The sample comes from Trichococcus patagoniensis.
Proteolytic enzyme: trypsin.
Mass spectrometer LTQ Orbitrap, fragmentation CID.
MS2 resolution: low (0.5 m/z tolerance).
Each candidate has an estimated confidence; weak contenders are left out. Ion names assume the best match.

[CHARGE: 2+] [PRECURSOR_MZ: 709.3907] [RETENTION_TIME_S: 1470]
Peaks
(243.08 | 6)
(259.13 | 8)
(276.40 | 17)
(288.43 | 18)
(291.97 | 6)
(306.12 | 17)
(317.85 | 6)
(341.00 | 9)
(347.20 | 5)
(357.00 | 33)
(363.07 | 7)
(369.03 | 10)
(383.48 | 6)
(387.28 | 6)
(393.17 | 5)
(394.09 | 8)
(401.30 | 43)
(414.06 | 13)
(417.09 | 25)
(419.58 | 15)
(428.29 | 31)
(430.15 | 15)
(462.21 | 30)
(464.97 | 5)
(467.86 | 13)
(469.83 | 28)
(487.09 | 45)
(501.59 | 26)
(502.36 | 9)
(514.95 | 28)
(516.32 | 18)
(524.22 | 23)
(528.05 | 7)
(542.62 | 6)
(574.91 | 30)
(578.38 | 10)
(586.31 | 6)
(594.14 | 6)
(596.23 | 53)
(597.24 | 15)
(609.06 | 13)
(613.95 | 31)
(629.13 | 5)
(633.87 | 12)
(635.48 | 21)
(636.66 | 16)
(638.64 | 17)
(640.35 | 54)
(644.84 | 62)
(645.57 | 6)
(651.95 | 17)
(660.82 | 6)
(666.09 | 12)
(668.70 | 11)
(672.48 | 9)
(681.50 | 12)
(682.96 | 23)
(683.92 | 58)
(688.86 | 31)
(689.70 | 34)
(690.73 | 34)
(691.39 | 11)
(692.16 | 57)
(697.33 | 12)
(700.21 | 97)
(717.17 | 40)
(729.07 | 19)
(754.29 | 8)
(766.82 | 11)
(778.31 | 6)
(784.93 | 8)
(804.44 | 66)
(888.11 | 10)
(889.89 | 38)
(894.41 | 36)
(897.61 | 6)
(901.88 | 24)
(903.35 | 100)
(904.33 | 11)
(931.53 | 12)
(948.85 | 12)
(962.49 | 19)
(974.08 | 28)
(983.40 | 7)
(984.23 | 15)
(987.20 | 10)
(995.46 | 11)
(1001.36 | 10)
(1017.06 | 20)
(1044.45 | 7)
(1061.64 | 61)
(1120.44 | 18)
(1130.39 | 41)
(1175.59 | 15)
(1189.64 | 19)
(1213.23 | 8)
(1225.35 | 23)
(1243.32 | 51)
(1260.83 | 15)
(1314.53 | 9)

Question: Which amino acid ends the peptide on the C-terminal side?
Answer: Arginine, symbol R.

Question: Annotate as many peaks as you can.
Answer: 401.30 = y3 +LLR, 717.17 = y6 +SQT, 804.44 = y7 +S, 903.35 = y8 +V, 1061.64 = y10 +SA, 1175.59 = y11 +N, 243.08 = b2 +IE, 357.00 = b3 +N, 514.95 = b5 +SA, 613.95 = b6 +V, 1130.39 = b11, 1243.32 = b12 +L, 1044.45 = y10-NH3, 596.23 = b6-H2O, 1225.35 = b12-H2O, 586.31 = a6, 700.21 = precursor-H2O^2, 597.24 = b6-H2O iso1, 904.33 = y8 iso1

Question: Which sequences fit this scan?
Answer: IENSAVSSQTLLR (0.99)